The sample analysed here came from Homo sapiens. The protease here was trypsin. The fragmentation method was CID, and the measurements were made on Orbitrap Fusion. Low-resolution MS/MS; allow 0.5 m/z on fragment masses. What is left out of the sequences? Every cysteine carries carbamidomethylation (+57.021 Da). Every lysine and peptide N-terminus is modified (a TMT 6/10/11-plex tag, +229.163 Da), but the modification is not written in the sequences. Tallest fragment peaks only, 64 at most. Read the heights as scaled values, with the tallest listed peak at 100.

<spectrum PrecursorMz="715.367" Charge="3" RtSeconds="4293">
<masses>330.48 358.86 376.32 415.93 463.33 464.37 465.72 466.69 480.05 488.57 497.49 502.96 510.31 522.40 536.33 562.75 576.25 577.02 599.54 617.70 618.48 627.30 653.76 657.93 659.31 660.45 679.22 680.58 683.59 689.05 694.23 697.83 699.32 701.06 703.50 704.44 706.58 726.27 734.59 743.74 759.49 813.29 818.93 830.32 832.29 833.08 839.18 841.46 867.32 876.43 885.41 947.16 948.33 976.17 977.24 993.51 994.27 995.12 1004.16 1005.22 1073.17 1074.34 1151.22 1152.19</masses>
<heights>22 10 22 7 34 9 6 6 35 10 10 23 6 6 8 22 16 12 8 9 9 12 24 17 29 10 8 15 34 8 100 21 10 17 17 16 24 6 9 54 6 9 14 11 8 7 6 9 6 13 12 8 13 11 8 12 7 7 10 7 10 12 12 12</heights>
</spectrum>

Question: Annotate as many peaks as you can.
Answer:
y(1) +K: 376.32
y(2) +S: 463.33
y(4) +PV: 659.31
y(5)++ +G: 358.86
y(6) +N: 830.32
y(6)++: 415.93
y(7) +Y: 993.51
y(7)++: 497.49
y(9)++ +GF: 599.54
b(7)++: 502.96
b(8)++ +F: 576.25
b(9)++ +Y: 657.93
b(11)++ +NG: 743.74
b(11)-H2O++: 734.59
b(13)++ or y(13)-H2O++: 841.46
y(2) 13C: 464.37
y(4) 13C: 660.45

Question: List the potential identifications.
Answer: {"QSVCDQGFYNGPVSK": "near certain"}

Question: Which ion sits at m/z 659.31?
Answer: The peak at m/z 659.31 is assigned to y(4), which represents the last 4 residues (PVSK), charge 1+.

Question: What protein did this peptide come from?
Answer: Very long chain fatty acid elongase 6 (ELOVL6, Q9H5J4), residues 96 to 110.